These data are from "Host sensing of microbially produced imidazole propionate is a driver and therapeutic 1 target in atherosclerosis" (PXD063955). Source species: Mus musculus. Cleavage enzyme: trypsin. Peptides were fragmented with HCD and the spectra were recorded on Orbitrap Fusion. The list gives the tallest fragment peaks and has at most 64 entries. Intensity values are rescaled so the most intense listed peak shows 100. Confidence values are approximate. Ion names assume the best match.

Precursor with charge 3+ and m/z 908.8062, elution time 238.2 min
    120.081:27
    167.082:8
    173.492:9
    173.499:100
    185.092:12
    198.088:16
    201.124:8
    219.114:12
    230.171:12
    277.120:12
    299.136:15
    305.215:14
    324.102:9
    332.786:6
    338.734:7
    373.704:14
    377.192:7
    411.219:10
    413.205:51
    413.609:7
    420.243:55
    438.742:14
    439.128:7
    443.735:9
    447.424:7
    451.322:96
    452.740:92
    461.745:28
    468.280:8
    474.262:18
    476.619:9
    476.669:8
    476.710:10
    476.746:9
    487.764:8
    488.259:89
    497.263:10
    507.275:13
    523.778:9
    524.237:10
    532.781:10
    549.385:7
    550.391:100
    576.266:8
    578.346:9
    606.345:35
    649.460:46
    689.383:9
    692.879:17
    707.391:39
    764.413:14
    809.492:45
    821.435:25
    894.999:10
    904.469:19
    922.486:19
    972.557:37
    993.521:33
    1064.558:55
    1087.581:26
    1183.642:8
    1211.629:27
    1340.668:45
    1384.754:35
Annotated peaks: 120.081 (immonium F), 167.082 (internal PS-H2O), 185.092 (internal PS), 201.124 (internal VT), 219.114 (internal AF), 277.120 (internal FE), 305.215 (tag ion), 324.102 (internal YC(cam)), 413.205 (internal PSLD), 420.243 (b1), 439.128 (internal DYC(cam)), 451.322 (y1), 507.275 (b2), 550.391 (y2), 576.266 (internal PSLDY), 578.346 (a3), 606.345 (b3), 649.460 (y3), 689.383 (b4-H2O), 692.879 (y9++), 707.391 (b4), 764.413 (b5), 809.492 (y4), 821.435 (b6), 904.469 (b7-H2O), 922.486 (b7), 972.557 (y5), 993.521 (b8), 1064.558 (b9), 1087.581 (y6), 1183.642 (y7-NH3), 1211.629 (b10), 1340.668 (b11), 1384.754 (y9)
Candidate: (tmtpro)-N(deam)SVTGGTAAFEPSLDYC(cam)VVK(tmtpro)
Estimated confidence: 0.99
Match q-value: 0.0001
Precursor neutral mass: 2723.397 Da